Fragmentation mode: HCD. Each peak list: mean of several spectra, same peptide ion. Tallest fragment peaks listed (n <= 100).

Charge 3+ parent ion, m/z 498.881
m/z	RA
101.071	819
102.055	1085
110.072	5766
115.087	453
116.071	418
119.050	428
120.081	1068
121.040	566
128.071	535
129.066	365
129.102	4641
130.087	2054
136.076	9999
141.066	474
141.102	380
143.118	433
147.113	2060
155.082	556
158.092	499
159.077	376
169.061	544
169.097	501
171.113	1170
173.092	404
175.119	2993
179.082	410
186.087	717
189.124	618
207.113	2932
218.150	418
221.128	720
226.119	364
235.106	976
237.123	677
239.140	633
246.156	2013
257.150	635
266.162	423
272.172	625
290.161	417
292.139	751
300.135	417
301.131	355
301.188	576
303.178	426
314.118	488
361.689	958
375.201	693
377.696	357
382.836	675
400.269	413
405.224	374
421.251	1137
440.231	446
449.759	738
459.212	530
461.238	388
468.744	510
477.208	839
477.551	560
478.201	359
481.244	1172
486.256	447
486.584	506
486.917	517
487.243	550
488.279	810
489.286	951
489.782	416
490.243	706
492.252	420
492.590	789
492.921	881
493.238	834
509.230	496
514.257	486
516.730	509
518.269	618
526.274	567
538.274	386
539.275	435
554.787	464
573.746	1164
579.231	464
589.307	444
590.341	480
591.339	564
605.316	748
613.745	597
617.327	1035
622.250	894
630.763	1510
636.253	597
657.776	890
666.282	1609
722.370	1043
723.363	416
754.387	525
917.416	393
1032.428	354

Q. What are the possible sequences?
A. YANNDM(+31.99)HELEAR (0.99)

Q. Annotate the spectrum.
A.
| m/z | ion |
|---|---|
| 102.06 | imm. E |
| 110.07 | imm. H |
| 136.08 | imm. Y |
| 158.09 | y1-NH3 |
| 175.12 | y1 |
| 186.09 | AN internal |
| 207.11 | a2 |
| 235.11 | b2 |
| 246.16 | y2 |
| 300.14 | ANN internal |
| 375.20 | y3 |
| 377.70 | y6 2+ |
| 382.84 | y9 3+ |
| 459.21 | y7 2+ |
| 488.28 | y4 |
| 509.23 | HELE internal |
| 516.73 | y8 2+ |
| 573.75 | y9 2+ |
| 617.33 | y5 |
| 622.25 | y10-NH3 2+ |
| 630.76 | y10 2+ |
| 657.78 | y11-NH3 2+ |
| 666.28 | y11 2+ |
| 754.39 | y6 |
| 917.42 | y7 |
| 1032.43 | y8 |